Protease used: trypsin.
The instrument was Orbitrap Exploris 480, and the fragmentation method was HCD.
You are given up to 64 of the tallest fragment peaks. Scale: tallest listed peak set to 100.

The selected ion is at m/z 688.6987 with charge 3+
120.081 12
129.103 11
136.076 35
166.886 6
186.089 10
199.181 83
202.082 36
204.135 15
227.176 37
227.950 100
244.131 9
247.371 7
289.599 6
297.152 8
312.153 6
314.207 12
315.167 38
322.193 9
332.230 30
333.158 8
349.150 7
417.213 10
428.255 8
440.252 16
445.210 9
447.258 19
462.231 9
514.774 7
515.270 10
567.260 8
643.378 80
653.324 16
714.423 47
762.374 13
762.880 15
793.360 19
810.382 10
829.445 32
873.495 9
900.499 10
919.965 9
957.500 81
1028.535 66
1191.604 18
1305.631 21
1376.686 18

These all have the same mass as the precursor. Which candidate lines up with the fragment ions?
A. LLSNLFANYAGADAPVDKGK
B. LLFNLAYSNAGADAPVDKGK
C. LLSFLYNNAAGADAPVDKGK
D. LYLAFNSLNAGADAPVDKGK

Answer: A (LLSNLFANYAGADAPVDKGK). Matched b and y ions per candidate: 19 for A, 11 for B, 12 for C and 10 for D.

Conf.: 0.99
Annotated peaks:
ion	m/z
immonium F	120.08
y1-H2O	129.10
immonium Y	136.08
internal AN	186.09
a2	199.18
internal SN	202.08
y2	204.14
b2	227.18
internal DK	244.13
b3	314.21
internal LSN	315.17
y6++	322.19
y3	332.23
internal FAN	333.16
internal ANY	349.15
b4	428.26
internal PVDK	440.25
y4	447.26
y11++	514.77
y6	643.38
y13++	653.32
y7	714.42
y15++	762.37
y15++ isotope	762.88
y8	829.45
b8	873.50
y10	957.50
y11	1028.54
y12	1191.60
y13	1305.63
y14	1376.69